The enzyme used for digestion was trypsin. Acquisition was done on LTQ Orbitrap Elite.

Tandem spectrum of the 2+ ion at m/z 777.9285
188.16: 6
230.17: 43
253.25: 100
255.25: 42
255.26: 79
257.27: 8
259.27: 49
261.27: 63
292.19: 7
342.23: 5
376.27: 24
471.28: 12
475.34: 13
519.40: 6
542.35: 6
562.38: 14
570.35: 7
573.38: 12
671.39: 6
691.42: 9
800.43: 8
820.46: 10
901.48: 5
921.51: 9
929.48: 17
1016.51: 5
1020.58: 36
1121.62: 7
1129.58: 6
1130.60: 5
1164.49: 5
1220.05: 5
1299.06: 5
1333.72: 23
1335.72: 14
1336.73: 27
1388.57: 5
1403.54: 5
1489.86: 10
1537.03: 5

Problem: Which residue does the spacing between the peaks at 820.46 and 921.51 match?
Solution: The spacing comes out at 101.05. That corresponds to threonine (T), residue mass 101.05.

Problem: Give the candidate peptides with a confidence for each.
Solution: [TMT6plex]-GM[Oxidation]TVTEESVK[TMT6plex], secure

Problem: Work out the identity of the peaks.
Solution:
m/z 230.17: whole tag
m/z 1020.58: y7
m/z 376.27: y1
m/z 929.48: b7-CH4SO
m/z 562.38: y3
m/z 475.34: y2
m/z 471.28: b3-CH4SO
m/z 820.46: y5
m/z 921.51: y6
m/z 691.42: y4
m/z 800.43: b6-CH4SO
m/z 570.35: b4-CH4SO
m/z 1121.62: y8
m/z 671.39: b5-CH4SO
m/z 1016.51: b8-CH4SO

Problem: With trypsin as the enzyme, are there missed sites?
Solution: No missed cleavages.

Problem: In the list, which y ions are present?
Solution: y1, y2, y3, y4, y5, y6, y7 and y8.